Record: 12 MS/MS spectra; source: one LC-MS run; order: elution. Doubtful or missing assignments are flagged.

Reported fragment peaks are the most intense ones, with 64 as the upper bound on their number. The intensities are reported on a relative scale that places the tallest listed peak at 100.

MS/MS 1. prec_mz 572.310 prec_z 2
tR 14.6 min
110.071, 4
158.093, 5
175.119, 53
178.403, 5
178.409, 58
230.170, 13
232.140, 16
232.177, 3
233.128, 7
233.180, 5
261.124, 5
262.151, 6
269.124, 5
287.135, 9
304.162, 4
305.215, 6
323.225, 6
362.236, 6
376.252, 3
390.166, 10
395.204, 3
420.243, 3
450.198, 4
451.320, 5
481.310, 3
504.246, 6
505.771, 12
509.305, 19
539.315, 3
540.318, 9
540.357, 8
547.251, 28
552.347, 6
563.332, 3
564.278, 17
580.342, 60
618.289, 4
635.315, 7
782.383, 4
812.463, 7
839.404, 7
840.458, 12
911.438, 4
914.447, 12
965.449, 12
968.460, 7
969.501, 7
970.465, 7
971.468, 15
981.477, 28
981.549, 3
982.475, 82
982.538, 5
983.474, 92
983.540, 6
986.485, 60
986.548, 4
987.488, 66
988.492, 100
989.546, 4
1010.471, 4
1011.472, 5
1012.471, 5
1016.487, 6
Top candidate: [+304.2071]-GFAPYER
Probability correct: 98%
Lower-ranked matches: none found
Theoretical neutral mass: 1142.6045 Da | Share of listed intensity explained: 27% | Neutral mass: 1142.605 Da | Cleavage: one end was not made by the enzyme
Peak annotations:
580.342 → b3
175.119 → y1
547.251 → y4-NH3
509.305 → b2
564.278 → y4
840.458 → b5
390.166 → internal-PYE
287.135 → y2-NH3
812.463 → a5
635.315 → y5
969.501 → b6
362.236 → b1
305.215 → intact tag
552.347 → a3
158.093 → y1-NH3
618.289 → y5-NH3
450.198 → y3-NH3
304.162 → y2
782.383 → y6
481.310 → a2

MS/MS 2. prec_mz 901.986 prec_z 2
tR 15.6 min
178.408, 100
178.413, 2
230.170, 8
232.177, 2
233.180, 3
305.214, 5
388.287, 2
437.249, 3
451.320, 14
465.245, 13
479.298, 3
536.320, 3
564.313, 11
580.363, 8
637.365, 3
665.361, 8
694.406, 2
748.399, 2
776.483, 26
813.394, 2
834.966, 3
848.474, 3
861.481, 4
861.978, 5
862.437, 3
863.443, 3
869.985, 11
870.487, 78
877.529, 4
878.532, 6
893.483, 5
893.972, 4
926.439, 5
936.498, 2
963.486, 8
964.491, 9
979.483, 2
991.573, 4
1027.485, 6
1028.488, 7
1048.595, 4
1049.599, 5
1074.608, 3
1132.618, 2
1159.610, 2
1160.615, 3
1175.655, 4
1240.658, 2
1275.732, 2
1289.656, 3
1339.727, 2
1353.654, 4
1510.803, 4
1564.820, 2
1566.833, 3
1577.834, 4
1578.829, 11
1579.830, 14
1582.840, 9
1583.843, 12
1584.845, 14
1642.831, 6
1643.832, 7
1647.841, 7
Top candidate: [+304.2071]-C[+57.0215]VTM[+15.9949]NTPVEK[+304.2071]
Probability correct: 99%
Lower-ranked matches: none found
Theoretical neutral mass: 1801.9563 Da | Share of listed intensity explained: 32% | Neutral mass: 1801.957 Da | Cleavage: one end was not made by the enzyme
Peak annotations:
776.483 → y4
451.320 → y1
465.245 → b1
564.313 → b2
869.985 → p-CH4SO 2+
964.491 → b6-CH4SO isotope
665.361 → b3
963.486 → b6-CH4SO
580.363 → y2
1028.488 → b6 isotope
1027.485 → b6
305.214 → intact tag
926.439 → b5
1175.655 → y8-CH4SO
877.529 → y5
991.573 → y6
1160.615 → b8-CH4SO isotope
1074.608 → y7-CH4SO
536.320 → a2
637.365 → a3
862.437 → b5-CH4SO
437.249 → a1
1159.610 → b8-CH4SO
748.399 → b4-CH4SO

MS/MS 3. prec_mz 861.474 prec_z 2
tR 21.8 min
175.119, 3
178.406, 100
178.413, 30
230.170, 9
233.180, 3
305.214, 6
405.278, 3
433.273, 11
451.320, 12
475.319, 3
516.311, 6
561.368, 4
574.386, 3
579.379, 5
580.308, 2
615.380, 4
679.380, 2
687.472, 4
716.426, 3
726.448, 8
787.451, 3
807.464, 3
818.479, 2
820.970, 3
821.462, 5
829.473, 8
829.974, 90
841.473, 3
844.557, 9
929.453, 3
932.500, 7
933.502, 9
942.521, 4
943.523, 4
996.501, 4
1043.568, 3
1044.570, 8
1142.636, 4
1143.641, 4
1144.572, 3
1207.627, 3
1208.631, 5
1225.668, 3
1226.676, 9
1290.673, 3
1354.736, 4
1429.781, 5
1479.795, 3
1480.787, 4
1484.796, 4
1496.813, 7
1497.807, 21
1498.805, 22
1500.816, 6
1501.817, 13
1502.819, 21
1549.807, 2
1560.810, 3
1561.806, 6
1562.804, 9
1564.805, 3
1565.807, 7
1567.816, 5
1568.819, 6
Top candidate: [+304.2071]-QM[+15.9949]VTTDFQK[+304.2071]
Probability correct: 90%
Lower-ranked matches: none found
Theoretical neutral mass: 1720.9315 Da | Share of listed intensity explained: 20% | Neutral mass: 1720.933 Da | Cleavage: one end was not made by the enzyme
Peak annotations:
451.320 → y1
433.273 → b1
829.473 → p-CH4SO 2+
726.448 → y3
932.500 → b6-CH4SO
305.214 → intact tag
516.311 → b2-CH4SO
579.379 → y2
943.523 → y5 isotope
996.501 → b6
561.368 → y2-H2O
1143.641 → y7 isotope
615.380 → b3-CH4SO
1142.636 → y7
942.521 → y5
1225.668 → y8-CH4SO
841.473 → y4
1043.568 → y6
1207.627 → b8-CH4SO
405.278 → a1
716.426 → b4-CH4SO
679.380 → b3
580.308 → b2

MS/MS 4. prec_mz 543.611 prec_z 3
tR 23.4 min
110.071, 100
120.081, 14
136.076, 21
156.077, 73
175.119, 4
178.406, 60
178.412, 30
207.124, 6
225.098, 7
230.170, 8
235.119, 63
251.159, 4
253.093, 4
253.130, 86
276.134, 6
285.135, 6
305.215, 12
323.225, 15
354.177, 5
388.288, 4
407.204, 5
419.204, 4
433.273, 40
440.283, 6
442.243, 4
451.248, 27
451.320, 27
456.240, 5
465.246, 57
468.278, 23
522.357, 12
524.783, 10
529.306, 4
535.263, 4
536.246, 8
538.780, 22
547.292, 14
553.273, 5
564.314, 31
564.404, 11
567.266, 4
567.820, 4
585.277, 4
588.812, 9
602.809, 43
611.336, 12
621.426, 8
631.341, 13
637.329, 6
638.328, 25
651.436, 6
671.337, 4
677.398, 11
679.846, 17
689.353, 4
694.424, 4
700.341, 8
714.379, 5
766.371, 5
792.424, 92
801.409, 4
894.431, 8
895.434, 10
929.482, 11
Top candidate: [+304.2071]-QMLDHFQATPH
Probability correct: 99%
Lower-ranked matches: none found
Theoretical neutral mass: 1627.8102 Da | Share of listed intensity explained: 67% | Neutral mass: 1627.811 Da | Cleavage: one end was not made by the enzyme
Peak annotations:
110.071 → imm(H)
792.424 → b4
253.130 → y2
156.077 → y1
235.119 → y2-H2O
465.246 → b5 2+
602.809 → b7 2+
433.273 → b1
564.314 → b2
638.328 → b8 2+
538.780 → b6 2+
679.846 → b9-H2O 2+
120.081 → imm(F)
547.292 → b2-NH3
305.215 → intact tag
677.398 → b3
929.482 → b5
700.341 → y6
536.246 → y5-NH3
225.098 → internal-DH-CO
276.134 → internal-FQ
285.135 → internal-HF
407.204 → y4-H2O
456.240 → b5-H2O 2+
553.273 → y5
354.177 → y3
253.093 → internal-DH
535.263 → y5-H2O
419.204 → y7 2+

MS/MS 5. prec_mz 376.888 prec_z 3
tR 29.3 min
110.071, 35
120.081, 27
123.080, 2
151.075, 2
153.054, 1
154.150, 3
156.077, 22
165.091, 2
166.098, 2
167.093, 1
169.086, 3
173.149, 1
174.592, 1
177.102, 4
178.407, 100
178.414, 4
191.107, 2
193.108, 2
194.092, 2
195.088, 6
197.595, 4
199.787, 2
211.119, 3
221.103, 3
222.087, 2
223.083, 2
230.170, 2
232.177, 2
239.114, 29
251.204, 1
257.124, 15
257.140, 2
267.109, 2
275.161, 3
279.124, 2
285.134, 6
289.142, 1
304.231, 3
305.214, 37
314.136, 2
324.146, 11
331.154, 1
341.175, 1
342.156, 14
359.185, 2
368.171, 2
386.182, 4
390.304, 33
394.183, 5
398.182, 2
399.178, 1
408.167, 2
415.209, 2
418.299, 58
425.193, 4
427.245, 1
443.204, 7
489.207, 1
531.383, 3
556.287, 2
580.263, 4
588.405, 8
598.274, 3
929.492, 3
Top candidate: [+304.2071]-LLGFHTH
Probability correct: 98%
Lower-ranked matches: none found
Theoretical neutral mass: 1127.6412 Da | Share of listed intensity explained: 61% | Neutral mass: 1127.642 Da | Cleavage: one end was not made by the enzyme
Peak annotations:
418.299 → b1
305.214 → intact tag
110.071 → imm(H)
390.304 → a1
239.114 → y2-H2O
120.081 → imm(F)
156.077 → y1
257.124 → y2
342.156 → internal-GFH
588.405 → b3
443.204 → internal-GFHT
285.134 → internal-FH
394.183 → y3
580.263 → y5-H2O
386.182 → internal-FHT
197.595 → y3 2+
531.383 → b2
598.274 → y5
257.140 → internal-FH-CO
368.171 → internal-FHT-H2O

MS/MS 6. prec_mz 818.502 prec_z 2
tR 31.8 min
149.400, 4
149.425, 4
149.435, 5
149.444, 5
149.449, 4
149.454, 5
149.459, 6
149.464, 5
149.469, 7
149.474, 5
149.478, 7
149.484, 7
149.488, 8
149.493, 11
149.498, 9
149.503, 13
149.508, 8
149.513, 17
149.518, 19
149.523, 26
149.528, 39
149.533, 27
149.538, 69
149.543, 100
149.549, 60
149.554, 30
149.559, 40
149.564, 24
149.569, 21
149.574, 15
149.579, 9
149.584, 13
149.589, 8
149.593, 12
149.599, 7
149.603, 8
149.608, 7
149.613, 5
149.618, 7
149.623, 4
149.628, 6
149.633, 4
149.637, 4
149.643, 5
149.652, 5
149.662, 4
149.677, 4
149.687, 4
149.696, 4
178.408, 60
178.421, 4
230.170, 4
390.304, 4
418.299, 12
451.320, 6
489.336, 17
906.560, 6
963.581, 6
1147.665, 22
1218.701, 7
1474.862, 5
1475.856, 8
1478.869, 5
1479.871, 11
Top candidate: [+304.2071]-LAPSGPSGTLK[+304.2071]
Probability correct: 55%
Lower-ranked matches: none found
Neutral mass: 1634.989 Da
Peak annotations:
1147.665 → y9
489.336 → b2
418.299 → b1
1218.701 → y10
906.560 → y6
963.581 → y7
451.320 → y1
390.304 → a1

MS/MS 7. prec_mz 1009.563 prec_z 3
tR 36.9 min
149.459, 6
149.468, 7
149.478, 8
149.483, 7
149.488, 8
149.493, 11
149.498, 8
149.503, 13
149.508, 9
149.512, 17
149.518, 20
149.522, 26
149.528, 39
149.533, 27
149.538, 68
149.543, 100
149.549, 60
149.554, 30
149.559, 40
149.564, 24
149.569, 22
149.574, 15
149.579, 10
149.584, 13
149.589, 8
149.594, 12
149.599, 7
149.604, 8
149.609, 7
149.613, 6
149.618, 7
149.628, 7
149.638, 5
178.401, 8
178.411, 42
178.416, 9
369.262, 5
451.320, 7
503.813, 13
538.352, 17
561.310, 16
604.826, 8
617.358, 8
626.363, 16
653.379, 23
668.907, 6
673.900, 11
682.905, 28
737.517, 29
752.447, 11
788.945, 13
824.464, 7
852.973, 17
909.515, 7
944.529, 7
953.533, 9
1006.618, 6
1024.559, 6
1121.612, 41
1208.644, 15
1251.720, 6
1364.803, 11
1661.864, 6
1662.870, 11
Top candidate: [+304.2071]-K[+304.2071]PGDASSLPDAGLSPGSQVDSK[+304.2071] with an M+1 precursor
Probability correct: 99%
Lower-ranked matches: none found
Theoretical neutral mass: 3024.6549 Da | Share of listed intensity explained: 31% | Neutral mass: 3025.667 Da (M+1 peak)
Peak annotations:
1121.612 → y8
737.517 → b1
682.905 → b8 2+
653.379 → y3
538.352 → y2
852.973 → b12 2+
626.363 → b7 2+
561.310 → y8 2+
1208.644 → y9
503.813 → b4 2+
788.945 → b10 2+
752.447 → y4
673.900 → b8-H2O 2+
1364.803 → b8
1662.870 → y14 isotope
617.358 → b7-H2O 2+
604.826 → y9 2+
451.320 → y1
824.464 → b11 2+
909.515 → b13 2+
1661.864 → y14
1024.559 → y7
1251.720 → b7
1006.618 → b4
369.262 → b1 2+

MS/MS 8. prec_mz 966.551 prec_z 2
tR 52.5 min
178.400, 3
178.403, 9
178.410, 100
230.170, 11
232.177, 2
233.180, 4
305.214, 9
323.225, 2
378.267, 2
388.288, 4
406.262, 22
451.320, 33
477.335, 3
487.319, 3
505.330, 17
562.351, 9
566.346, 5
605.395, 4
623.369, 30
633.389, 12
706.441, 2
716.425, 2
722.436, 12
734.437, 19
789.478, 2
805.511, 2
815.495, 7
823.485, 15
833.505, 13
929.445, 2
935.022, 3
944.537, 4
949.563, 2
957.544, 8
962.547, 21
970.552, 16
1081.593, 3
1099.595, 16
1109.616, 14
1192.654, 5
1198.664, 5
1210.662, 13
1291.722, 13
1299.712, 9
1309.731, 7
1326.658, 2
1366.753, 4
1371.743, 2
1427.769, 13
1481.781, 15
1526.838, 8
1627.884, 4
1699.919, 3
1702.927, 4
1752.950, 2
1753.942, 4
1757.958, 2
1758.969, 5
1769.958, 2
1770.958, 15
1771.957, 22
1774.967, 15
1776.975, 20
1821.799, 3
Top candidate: [+304.2071]-TVGATVEFTVGDK[+304.2071]
Probability correct: 99%
Lower-ranked matches: none found
Theoretical neutral mass: 1931.0861 Da | Share of listed intensity explained: 61% | Neutral mass: 1931.087 Da
Peak annotations:
451.320 → y1
623.369 → y3
406.262 → b1
962.547 → b7
734.437 → b5
505.330 → b2
970.552 → y6
1099.595 → y7
1481.781 → b12
823.485 → y5
1109.616 → b8
833.505 → b6
1210.662 → b9
1427.769 → y11
1291.722 → b10-H2O
633.389 → b4
722.436 → y4
562.351 → b3
1299.712 → y9
305.214 → intact tag
1526.838 → y12
957.544 → p-H2O 2+
1309.731 → b10
815.495 → b6-H2O
566.346 → y2
1198.664 → y8
1192.654 → b9-H2O
605.395 → a4
944.537 → b7-H2O
1366.753 → b11
477.335 → a2
487.319 → b2-H2O
1081.593 → y7-H2O
716.425 → b5-H2O
706.441 → a5
805.511 → a6
378.267 → a1

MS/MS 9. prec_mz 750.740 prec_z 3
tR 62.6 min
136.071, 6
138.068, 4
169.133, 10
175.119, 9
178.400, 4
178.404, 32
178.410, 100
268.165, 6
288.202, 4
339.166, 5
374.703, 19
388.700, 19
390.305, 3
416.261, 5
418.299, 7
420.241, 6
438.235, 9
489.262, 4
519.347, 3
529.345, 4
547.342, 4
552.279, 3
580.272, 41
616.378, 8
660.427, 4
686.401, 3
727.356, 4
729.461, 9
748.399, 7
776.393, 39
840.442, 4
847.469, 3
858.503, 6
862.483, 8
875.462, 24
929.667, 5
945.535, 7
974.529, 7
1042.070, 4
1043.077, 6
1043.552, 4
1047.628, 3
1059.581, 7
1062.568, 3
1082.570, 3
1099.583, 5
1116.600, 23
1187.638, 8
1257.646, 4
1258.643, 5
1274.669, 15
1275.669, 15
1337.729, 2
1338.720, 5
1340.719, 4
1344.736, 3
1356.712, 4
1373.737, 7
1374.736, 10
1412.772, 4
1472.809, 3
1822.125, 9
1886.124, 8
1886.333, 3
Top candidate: [+304.2071]-DC[+57.0215]PVVVSAGNSELSLQLR with an M+2 precursor
Probability correct: 99%
Lower-ranked matches: none found
Theoretical neutral mass: 2247.1854 Da | Share of listed intensity explained: 48% | Neutral mass: 2249.198 Da (M+2 peak)
Peak annotations:
580.272 → b2
776.393 → b4
875.462 → b5
1116.600 → y10
1275.669 → y12 isotope
1274.669 → y12
1374.736 → y13 isotope
175.119 → y1
729.461 → y6
1187.638 → y11
616.378 → y5
974.529 → b6
1059.581 → y9
1373.737 → y13
748.399 → a4
945.535 → y8
420.241 → b1
858.503 → y7
416.261 → y3
1258.643 → y12-NH3 isotope
1099.583 → y10-NH3
1257.646 → y12-NH3
1043.552 → b7-H2O
288.202 → y2
1356.712 → y13-NH3
529.345 → y4
552.279 → a2
847.469 → a5
1472.809 → y14

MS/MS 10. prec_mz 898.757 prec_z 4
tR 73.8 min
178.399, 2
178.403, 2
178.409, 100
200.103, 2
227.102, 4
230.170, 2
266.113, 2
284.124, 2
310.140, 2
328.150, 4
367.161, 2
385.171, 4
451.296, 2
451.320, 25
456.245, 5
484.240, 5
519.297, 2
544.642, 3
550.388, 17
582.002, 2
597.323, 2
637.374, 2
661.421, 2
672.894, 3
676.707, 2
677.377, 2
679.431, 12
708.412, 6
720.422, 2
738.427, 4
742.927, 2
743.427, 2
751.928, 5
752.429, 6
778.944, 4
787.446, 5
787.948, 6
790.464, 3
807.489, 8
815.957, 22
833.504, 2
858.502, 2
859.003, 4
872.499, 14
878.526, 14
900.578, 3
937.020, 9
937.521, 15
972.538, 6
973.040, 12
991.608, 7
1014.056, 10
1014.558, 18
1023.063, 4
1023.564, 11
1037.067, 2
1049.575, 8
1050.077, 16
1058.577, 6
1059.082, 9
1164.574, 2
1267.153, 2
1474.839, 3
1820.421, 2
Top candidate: [+304.2071]-YK[+304.2071]PEFAASAGIEATAPETGVIAQEVK[+304.2071] with an M+2 precursor
Probability correct: 99%
Lower-ranked matches: none found
Theoretical neutral mass: 3588.9861 Da | Share of listed intensity explained: 67% | Neutral mass: 3590.999 Da (M+2 peak)
Peak annotations:
451.320 → y1
815.957 → b10 2+
1014.558 → b14-NH3 2+
550.388 → y2
1050.077 → b15-NH3 2+
937.521 → b12 2+ isotope
878.526 → y5
872.499 → b11 2+
679.431 → y3
973.040 → b13 2+ isotope
1023.564 → b14 2+ isotope
1014.056 → b14-H2O 2+
937.020 → b12 2+
1059.082 → b15 2+ isotope
1049.575 → b15-H2O 2+
807.489 → y4
991.608 → y6
752.429 → b8 2+ isotope
972.538 → b13 2+
787.948 → b9 2+ isotope
708.412 → b7 2+
1058.577 → b15 2+
751.928 → b8 2+
787.446 → b9 2+
484.240 → internal-PETGV
227.102 → internal-PE
328.150 → internal-PET
385.171 → internal-PETG
1023.063 → b14 2+
1474.839 → y11
790.464 → y4-NH3
672.894 → b6 2+
900.578 → b2
310.140 → internal-PET-H2O
637.374 → b5 2+
743.427 → b8-H2O 2+ isotope
597.323 → internal-PETGVI
661.421 → y3-H2O
200.103 → internal-AQ
742.927 → b8-H2O 2+

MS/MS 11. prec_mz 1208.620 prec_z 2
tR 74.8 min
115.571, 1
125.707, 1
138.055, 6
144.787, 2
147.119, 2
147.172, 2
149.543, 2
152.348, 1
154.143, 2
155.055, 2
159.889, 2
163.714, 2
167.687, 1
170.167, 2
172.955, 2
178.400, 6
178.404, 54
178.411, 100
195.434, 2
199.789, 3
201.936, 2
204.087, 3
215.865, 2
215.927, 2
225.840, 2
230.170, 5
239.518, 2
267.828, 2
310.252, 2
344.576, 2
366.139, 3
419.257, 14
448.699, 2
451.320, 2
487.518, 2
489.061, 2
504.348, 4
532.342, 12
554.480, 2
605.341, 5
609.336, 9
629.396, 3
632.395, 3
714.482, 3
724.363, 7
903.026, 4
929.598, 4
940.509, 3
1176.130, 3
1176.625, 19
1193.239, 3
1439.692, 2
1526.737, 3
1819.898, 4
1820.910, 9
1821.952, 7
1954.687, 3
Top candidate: [+304.2071]-NLPIM[+15.9949]STASVEIDDALYSR with an M+1 precursor
Probability correct: 75%
Lower-ranked matches: none found
Neutral mass: 2415.225 Da (M+1 peak)
Peak annotations:
1176.625 → p-CH4SO 2+ isotope
419.257 → b1
532.342 → b2
1820.910 → y17-CH4SO isotope
609.336 → y5
724.363 → y6
504.348 → a2
1819.898 → y17-CH4SO
1176.130 → p-CH4SO 2+
629.396 → b3
1526.737 → y14
1439.692 → y13

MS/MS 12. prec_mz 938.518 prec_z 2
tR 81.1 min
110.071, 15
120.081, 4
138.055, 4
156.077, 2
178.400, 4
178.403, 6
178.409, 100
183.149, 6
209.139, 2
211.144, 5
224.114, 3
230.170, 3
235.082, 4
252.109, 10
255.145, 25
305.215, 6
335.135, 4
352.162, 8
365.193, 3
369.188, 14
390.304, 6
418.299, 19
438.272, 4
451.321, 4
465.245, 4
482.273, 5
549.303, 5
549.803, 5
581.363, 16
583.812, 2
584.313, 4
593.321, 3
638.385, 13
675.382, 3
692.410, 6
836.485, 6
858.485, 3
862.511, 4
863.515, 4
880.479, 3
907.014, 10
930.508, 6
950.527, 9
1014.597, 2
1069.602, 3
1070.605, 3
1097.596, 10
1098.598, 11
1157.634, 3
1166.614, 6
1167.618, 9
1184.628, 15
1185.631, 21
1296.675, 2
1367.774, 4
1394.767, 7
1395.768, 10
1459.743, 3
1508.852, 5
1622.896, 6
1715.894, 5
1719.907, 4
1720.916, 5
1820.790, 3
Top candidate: [+304.2071]-LYGPTNFSPIINHV
Probability correct: 99%
Lower-ranked matches: none found
Theoretical neutral mass: 1875.0215 Da | Share of listed intensity explained: 49% | Neutral mass: 1875.021 Da | Cleavage: one end was not made by the enzyme
Peak annotations:
255.145 → y2
1185.631 → b8 isotope
418.299 → b1
581.363 → b2
1184.628 → b8
110.071 → imm(H)
369.188 → y3
638.385 → b3
1098.598 → b7 isotope
1097.596 → b7
1395.768 → b10 isotope
950.527 → b6
352.162 → y3-NH3
1394.767 → b10
692.410 → y6
1166.614 → b8-H2O
390.304 → a1
305.215 → intact tag
836.485 → b5
482.273 → y4
465.245 → y4-NH3
438.272 → internal-PIIN
120.081 → imm(F)
1070.605 → a7 isotope
365.193 → internal-INH
675.382 → y6-NH3
1069.602 → a7

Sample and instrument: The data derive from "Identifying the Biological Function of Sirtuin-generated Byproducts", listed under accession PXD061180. Species: Homo sapiens. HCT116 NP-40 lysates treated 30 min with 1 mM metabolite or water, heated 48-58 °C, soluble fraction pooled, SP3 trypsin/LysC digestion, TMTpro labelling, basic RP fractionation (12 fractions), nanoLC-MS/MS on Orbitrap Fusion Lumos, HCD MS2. Sample details: strain: HCT116; material: cell lysate; extract: soluble fraction after 48-58 °C heat gradient; multiplexed treatments: water control, O-acetyl-ADP-ribose, ADP-ribose, nicotinamide, NAD, AMP (1 mM each). Proteins were digested with trypsin. Fragment spectra were generated by HCD and measured on Orbitrap Fusion Lumos.